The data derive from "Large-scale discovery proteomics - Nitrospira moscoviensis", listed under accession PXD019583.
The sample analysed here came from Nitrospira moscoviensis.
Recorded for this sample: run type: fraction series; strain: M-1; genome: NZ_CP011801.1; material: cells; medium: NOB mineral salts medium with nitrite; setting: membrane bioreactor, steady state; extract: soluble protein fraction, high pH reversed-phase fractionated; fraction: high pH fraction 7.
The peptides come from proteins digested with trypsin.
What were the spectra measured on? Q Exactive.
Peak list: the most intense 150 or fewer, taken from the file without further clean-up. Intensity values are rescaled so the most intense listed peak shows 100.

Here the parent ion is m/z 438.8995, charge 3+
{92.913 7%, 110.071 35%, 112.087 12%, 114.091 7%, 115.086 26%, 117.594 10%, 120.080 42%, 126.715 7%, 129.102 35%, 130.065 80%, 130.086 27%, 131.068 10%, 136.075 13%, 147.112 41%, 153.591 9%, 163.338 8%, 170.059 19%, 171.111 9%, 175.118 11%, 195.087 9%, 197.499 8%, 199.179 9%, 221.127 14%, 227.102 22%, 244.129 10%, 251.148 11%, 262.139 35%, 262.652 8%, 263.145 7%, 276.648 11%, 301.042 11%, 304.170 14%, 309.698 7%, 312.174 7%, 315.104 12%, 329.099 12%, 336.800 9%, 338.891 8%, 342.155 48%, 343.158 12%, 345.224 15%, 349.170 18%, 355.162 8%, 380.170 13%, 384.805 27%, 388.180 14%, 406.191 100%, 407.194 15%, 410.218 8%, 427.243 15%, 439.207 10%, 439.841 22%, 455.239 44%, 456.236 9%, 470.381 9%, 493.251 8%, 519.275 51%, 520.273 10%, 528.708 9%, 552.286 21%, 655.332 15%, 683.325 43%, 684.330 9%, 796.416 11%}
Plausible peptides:
  FGHLPMILGSDK | high
Formula: C60H95N15O16S
Share of listed intensity explained: 57%
Backbone bonds with an ion: 9 of 11
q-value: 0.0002
Taxon: Nitrospira moscoviensis
Order not fixed by the main ion series: F1-H3
Peak assignments: y4 406.191 | y5 519.275 | b3 342.155 | b4 455.239 | b6 683.325 | imm F 120.080 | y1 147.112 | y2 262.139 | y1-H2O 129.102 | imm H 110.071 | y1-NH3 130.086 | b5 552.286 | y3 349.170 | y4 iso1 407.194 | a4 427.243 | a6 655.332 | y4-H2O 388.180 | b3 iso1 343.158 | b7 796.416 | internal HL 251.148 | b5^2 276.648 | y2-H2O 244.129 | b6 iso1 684.330 | internal LG 171.111 | y4-NH3^2 195.087 | y2 iso1 263.145